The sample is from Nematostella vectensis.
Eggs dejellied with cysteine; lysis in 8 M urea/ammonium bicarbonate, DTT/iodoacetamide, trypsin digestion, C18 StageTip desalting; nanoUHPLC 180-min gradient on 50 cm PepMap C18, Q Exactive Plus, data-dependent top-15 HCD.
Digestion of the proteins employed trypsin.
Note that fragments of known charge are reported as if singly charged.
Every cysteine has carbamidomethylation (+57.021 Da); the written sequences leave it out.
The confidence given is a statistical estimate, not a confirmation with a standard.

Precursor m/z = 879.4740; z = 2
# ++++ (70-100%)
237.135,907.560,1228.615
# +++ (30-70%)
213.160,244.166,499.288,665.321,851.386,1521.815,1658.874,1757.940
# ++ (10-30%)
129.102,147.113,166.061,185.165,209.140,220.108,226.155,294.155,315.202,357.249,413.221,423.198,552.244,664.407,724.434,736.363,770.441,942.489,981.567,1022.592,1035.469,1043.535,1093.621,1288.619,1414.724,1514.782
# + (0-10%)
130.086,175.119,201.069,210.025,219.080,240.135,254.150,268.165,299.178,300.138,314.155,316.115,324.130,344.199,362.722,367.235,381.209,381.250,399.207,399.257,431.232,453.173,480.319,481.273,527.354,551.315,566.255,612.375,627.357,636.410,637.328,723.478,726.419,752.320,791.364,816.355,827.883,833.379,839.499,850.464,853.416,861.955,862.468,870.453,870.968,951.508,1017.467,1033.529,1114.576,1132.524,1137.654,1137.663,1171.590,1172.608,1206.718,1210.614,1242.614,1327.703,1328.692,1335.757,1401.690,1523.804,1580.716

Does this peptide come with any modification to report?
Nope.

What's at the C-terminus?
It is lysine (K).

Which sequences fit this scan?
VHGEEIADPSPVGLLPK (secure)

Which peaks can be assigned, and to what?
- 129.102: y1-H2O
- 130.086: y1-NH3
- 147.113: y1
- 209.140: a2
- 226.155: y2-H2O
- 237.135: b2
- 244.166: y2
- 254.150: PVG internal
- 294.155: b3
- 316.115: GEE internal
- 324.130: HGE internal
- 357.249: y3
- 367.235: PVGL internal
- 381.250: GLLP internal
- 423.198: b4
- 453.173: HGEE internal
- 480.319: PVGLL internal
- 527.354: y5
- 551.315: PSPVGL internal
- 552.244: b5
- 637.328: a6
- 665.321: b6
- 723.478: y7
- 736.363: b7
- 833.379: b8-H2O
- 851.386: b8
- 870.968: p-NH3++
- 907.560: y9
- 1017.467: b10-H2O
- 1022.592: y10
- 1035.469: b10
- 1093.621: y11
- 1132.524: b11
- 1206.718: y12
- 1288.619: b13
- 1335.757: y13
- 1401.690: b14
- 1514.782: b15
- 1521.815: y15
- 1658.874: y16
- 1757.940: p

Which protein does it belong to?
phosphoenolpyruvate carboxykinase (GTP) (NEMVEDRAFT_v1g166166, A7S416), residues 536 to 552.

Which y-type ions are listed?
y1, y2, y3, y5, y7, y9, y10, y11, y12, y13, y15 and y16.

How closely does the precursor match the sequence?
The calculated m/z is 879.4753, so the error is -1.4 ppm.

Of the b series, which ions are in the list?
b2, b3, b4, b5, b6, b7, b8, b10, b11, b13, b14 and b15.